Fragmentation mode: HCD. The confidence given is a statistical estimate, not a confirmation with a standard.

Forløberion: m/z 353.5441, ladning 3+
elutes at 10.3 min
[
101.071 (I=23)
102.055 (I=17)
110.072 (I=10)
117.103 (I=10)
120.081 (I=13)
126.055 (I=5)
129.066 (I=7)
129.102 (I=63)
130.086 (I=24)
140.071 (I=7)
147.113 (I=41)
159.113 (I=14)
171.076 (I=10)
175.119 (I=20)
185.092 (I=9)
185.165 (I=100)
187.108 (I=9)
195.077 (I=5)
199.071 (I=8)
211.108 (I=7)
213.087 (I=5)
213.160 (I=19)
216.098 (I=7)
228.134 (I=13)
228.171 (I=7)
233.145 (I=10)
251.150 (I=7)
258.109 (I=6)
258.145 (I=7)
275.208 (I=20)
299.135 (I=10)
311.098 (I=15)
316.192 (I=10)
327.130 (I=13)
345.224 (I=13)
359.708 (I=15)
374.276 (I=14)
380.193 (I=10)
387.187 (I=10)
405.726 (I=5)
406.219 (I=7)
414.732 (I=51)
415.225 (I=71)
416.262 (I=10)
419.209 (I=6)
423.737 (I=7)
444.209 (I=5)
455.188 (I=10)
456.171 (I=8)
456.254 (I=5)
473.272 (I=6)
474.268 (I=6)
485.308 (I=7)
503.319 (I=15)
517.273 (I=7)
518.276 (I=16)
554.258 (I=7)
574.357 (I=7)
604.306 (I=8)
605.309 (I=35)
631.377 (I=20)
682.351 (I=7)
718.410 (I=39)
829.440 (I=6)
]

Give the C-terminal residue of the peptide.
The residue is lysine (K).

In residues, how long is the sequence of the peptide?
It contains 10 residues.

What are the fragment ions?
147.113,y1
275.208,y2
374.276,y3
503.319,y4
574.357,y5
631.377,y6
316.192,y6++
718.410,y7
359.708,y7++
423.737,y8++
473.272,y9++
213.160,b2
129.102,y1-H2O
130.086,y1-NH3
485.308,y4-H2O
829.440,y8-NH3
414.732,y8-H2O++
415.225,y8-NH3++
185.165,a2
129.066,int(GA)
216.098,int(QS)
228.134,int(VQ)
228.171,int(VK)
258.109,int(GAE)
101.071,imm. Q
102.055,imm. E

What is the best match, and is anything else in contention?
LVQSGAEVKK, probability 0.99

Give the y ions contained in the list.
y1, y2, y3, y4, y5, y6, y7, y8 and y9.